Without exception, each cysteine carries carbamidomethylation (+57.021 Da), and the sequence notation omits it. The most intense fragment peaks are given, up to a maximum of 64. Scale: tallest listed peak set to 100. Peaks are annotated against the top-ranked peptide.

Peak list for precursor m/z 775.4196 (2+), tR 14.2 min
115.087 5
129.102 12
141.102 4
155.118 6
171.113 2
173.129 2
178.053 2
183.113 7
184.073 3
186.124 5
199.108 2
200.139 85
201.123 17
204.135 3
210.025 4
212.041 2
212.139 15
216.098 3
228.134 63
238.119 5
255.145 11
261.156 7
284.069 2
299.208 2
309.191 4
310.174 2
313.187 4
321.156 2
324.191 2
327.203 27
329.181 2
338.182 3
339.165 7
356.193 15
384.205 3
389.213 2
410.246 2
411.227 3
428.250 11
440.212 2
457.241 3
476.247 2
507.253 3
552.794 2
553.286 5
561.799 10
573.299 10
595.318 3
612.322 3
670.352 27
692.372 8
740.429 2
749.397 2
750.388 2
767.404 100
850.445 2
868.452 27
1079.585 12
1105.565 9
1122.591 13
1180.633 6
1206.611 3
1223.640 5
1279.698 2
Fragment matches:
y(2) 204.135
y(3) 261.156
y(4) 389.213
y(5) 476.247
y(6) 573.299
y(7) 670.352
y(8) 767.404
y(8) 2+ 384.205
y(9) 868.452
y(11) 1122.591
y(11) 2+ 561.799
y(12) 1223.640
y(12) 2+ 612.322
b(2) 228.134
b(3) 327.203
b(4) 428.250
y(2)-H2O 186.124
y(8)-H2O 749.397
y(9)-H2O 850.445
y(11)-NH3 1105.565
y(11)-H2O 2+ 552.794
y(11)-NH3 2+ 553.286
y(12)-NH3 1206.611
b(3)-H2O 309.191
b(3)-NH3 310.174
b(4)-NH3 411.227
a(2) 200.139
a(3) 299.208
internal-TP-CO 171.113
internal-VT-CO 173.129
internal-VT-H2O 183.113
internal-TP 199.108
internal-VT 201.123
internal-SQ 216.098
internal-PR(+0.98) 255.145
internal-TPR(+0.98)-H2O 338.182
internal-TPR(+0.98) 356.193
internal-TPR(+0.98)T 457.241
internal-PPPSQ 507.253
internal-PPSQGK 595.318
Candidate: NIVTPR(+0.98)TPPPSQGKG [secure, 99%]
Mods: citrullination on R6; Calculated monoisotopic mass: 1548.8260 Da; Intensity explained: 82%; Organism: Homo sapiens; Observed mass: 1548.825 Da; Residues the ladder does not order: N1-I2, P5-R6, K14-G15

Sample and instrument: Sampled organism(s): Homo sapiens. Sample conditions: run type: fraction series; material: post-mortem brain tissue; clinical group: dementia; fraction: ERLIC fraction 05. Fragmentation method: HCD.